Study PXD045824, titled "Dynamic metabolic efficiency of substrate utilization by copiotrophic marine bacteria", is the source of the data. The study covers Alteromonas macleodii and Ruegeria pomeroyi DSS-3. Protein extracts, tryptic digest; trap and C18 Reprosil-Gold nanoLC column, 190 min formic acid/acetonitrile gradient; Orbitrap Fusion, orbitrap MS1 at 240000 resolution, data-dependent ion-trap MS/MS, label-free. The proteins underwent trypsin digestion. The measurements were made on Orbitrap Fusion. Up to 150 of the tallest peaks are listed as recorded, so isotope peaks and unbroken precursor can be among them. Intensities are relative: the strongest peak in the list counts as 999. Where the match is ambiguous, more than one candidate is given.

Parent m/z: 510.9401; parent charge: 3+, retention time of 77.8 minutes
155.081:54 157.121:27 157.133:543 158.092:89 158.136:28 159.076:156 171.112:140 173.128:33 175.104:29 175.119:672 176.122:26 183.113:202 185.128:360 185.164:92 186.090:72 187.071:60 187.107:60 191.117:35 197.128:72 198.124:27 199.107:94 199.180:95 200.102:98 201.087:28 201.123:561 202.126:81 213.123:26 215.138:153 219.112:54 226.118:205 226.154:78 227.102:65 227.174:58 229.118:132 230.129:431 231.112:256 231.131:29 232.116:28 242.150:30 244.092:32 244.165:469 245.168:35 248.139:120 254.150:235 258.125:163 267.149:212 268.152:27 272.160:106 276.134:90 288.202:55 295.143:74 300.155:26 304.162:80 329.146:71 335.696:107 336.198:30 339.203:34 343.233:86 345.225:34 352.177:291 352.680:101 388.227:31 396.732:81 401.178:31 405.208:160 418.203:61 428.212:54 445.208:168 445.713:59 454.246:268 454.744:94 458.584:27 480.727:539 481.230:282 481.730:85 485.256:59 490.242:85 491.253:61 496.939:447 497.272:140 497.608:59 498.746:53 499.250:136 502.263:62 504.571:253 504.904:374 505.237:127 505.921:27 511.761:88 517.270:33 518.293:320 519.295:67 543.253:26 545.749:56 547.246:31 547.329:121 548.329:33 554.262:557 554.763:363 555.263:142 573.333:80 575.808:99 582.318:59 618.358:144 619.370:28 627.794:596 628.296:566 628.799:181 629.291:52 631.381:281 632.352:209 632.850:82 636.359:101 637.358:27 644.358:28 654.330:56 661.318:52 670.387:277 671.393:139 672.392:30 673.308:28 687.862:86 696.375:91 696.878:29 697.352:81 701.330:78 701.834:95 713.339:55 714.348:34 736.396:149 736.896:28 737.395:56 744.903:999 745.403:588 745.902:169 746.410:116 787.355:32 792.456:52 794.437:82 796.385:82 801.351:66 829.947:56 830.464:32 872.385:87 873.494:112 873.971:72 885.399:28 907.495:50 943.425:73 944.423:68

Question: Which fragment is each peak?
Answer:
175.12,y1
304.16,y2
405.21,y3
518.29,y4
631.38,y5
185.13,b2
272.16,b3
673.31,b7
787.36,b8
158.09,y1-NH3
254.15,b3-H2O
157.13,a2
244.17,a3
158.14,a2 isotope
176.12,y1 isotope
245.17,a3 isotope
519.30,y4 isotope

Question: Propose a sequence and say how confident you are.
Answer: IASTGNENILLTER (confident, 99%)
Apparently also in the isolation window: VELPEPVRYDHVEVAC[Carbamidomethyl]HEVNR/5 at m/z 510.25, with b2 229.12, y3 388.23, y4 517.27, y5 654.33, y7 885.40